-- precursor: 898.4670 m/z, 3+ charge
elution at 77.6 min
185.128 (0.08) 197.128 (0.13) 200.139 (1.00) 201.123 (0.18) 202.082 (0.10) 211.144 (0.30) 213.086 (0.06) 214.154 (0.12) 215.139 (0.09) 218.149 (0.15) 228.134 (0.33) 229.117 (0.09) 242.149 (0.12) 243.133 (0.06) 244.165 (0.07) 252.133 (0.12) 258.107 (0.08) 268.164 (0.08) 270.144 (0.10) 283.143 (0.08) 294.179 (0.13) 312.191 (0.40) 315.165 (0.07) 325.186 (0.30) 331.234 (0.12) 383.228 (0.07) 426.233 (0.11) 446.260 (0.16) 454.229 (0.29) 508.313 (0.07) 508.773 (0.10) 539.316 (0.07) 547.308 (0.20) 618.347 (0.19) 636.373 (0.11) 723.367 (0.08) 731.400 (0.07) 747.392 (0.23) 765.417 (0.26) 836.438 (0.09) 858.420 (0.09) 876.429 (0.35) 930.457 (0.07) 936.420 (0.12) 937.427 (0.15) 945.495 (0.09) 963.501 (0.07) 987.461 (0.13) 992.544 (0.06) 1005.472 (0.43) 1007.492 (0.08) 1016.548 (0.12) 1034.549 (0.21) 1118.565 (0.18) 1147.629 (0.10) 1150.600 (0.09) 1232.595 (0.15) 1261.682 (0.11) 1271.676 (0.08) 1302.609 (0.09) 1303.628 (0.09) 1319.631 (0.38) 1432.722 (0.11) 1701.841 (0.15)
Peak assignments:
ion	m/z
internal-AI	185.128
internal-PV	197.128
a(2)	200.139
y(2)-17	201.123
internal-SN	202.082
internal-IP	211.144
internal-LT	215.139
y(2)	218.149
b(2)	228.134
internal-DL	229.117
internal-LE	243.133
internal-PTA-18	252.133
internal-QE	258.107
internal-PTA	270.144
internal-PLT-18	294.179
internal-PLT	312.191
internal-ISN	315.165
b(3)	325.186
y(3)	331.234
internal-PTAI	383.228
internal-TPVQ	426.233
y(4)	446.260
internal-PVQE	454.229
internal-PLTPV	508.313
b(5)	539.316
y(5)	547.308
y(6)	618.347
b(6)	636.373
y(7)	747.392
y(8)-18	858.420
y(8)	876.429
y(9)-18	987.461
b(9)	992.544
y(9)	1005.472
y(10)	1118.565
y(11)	1232.595
b(12)	1261.682
y(12)-17	1302.609
y(12)	1319.631
y(13)	1432.722
y(16)	1701.841
Possible peptides: {"NIPLTPVQEPTAISNLEEEATDLAK": "99%"}
Chemical formula: C117H193N29O43
Calculated monoisotopic mass: 2692.3807 Da
Share of listed intensity explained: 76%
Bonds covered: 17 of 24
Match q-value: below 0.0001
Organism: Phaeodactylum tricornutum

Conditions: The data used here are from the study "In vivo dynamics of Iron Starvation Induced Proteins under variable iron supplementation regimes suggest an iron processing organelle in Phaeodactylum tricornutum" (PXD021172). The sample was sourced from Phaeodactylum tricornutum. Recorded for this sample: material: cells. Digestion of the proteins employed trypsin. These spectra were measured on Q Exactive Plus.